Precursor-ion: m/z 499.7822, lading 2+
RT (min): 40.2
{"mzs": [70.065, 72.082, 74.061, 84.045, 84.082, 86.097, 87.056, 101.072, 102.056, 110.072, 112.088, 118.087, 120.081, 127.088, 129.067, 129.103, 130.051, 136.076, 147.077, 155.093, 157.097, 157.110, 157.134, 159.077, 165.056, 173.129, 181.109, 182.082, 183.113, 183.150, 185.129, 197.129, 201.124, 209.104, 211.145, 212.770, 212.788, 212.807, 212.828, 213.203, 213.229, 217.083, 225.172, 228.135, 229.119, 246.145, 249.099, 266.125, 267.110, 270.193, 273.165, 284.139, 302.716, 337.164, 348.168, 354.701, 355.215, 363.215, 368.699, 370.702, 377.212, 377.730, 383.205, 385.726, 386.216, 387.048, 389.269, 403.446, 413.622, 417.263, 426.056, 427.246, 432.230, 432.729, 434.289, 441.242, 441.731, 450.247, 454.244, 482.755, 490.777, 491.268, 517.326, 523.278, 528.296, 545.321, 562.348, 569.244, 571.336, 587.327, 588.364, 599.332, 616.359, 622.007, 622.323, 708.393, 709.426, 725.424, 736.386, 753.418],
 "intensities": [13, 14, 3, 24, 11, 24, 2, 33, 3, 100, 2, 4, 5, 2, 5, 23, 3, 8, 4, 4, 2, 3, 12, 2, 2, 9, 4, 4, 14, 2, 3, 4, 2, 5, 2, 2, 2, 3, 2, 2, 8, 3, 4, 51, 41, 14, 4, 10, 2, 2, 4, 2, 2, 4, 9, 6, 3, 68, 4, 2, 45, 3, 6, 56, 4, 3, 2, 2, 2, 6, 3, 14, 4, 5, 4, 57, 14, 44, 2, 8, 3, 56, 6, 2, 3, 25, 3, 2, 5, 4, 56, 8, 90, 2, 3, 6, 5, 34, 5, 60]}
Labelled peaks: V immonium at 72.082; Q-17 immonium at 84.045; L/I immonium at 86.097; Q immonium at 101.072; H immonium at 110.072; R-17 immonium at 112.088; y_1 at 118.087; F immonium at 120.081; int. AH-28 at 181.109; int. AH at 209.104; y_2-18 at 228.135; y_2-17 at 229.119; y_2 at 246.145; int. HQ at 266.125; b_2 at 270.193; b_4^2 at 273.165; int. QAH at 337.164; b_6-17^2 at 368.699; b_6^2 at 377.212; y_3 at 383.205; a_3 at 389.269; b_3 at 417.263; b_7-17^2 at 432.729; b_7^2 at 441.242; y_4 at 454.244; precursor-18^2 at 490.777; precursor-17^2 at 491.268; a_4 at 517.326; b_4-17 at 528.296; b_4 at 545.321; a_5 at 588.364; b_5-17 at 599.332; b_5 at 616.359; a_6 at 725.424; b_6-17 at 736.386; b_6 at 753.418
Best match: RLFQAHQV 99%
Modifications: none; Monoisotopic mass: 997.5457 Da; Matched intensity: 64%; Backbone bonds with an ion: 6 of 7; Protein: MRN complex-interacting protein (MRNIP, Q6NTE8); Protein positions: 16-23; Measured neutral mass: 997.550 Da; Order not shown by the fragments: R1-L2

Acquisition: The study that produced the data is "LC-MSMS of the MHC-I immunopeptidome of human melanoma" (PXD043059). Sample source (organism): Homo sapiens. Experimental condition: extract: MHC class I immunoprecipitated peptides. Protease digestion: not performed. Instrument | orbitrap.